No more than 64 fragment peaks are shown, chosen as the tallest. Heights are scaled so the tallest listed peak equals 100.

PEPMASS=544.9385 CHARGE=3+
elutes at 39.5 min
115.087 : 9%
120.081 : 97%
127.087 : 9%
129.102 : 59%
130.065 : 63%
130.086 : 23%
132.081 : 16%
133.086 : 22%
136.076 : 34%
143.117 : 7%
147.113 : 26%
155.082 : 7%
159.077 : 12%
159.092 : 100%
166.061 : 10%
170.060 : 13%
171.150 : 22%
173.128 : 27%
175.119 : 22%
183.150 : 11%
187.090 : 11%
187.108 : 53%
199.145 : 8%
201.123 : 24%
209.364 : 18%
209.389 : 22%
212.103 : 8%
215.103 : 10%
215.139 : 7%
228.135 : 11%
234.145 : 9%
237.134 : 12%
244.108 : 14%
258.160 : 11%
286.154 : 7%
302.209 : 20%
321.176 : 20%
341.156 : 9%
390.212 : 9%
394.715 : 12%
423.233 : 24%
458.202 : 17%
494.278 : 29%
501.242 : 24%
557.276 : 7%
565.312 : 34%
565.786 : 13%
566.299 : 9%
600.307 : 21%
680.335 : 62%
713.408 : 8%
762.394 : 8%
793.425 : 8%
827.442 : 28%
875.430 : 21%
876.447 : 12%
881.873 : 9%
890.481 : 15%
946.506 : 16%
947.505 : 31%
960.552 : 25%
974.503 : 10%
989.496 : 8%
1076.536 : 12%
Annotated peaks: 159.092 Imm-W, 120.081 Imm-F, 680.335 y6, 187.108 a2, 565.312 y5, 947.505 y9, 494.278 y4, 423.233 y3, 175.119 y1, 458.202 b4, 890.481 y8, 1076.536 y10, 258.160 y2-H2O, 215.103 b2, 793.425 y7, 557.276 b5
Peptide: DVWGVEGPIDAAFTR, probability 99%
Theoretical neutral mass: 1631.7944 Da; Explained intensity: 40%; Cleavages seen: 11 of 14; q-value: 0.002

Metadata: Material from Ursus arctos arctos was analysed. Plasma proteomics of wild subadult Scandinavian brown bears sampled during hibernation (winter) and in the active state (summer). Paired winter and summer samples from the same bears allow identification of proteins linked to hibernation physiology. EDTA plasma denatured with deoxycholate, reduced, alkylated, 50K MWCO filtration, permeate trypsin digested, StageTip desalted; nanoLC (C18, 60 min gradient) Q Exactive HF, data-dependent top-20 HCD, positive mode. Conditions of this sample: material: blood plasma (EDTA); extract: 50K MWCO filter permeate. The proteins were cleaved with trypsin. The instrument in this experiment was Q Exactive HF; ions were fragmented by HCD.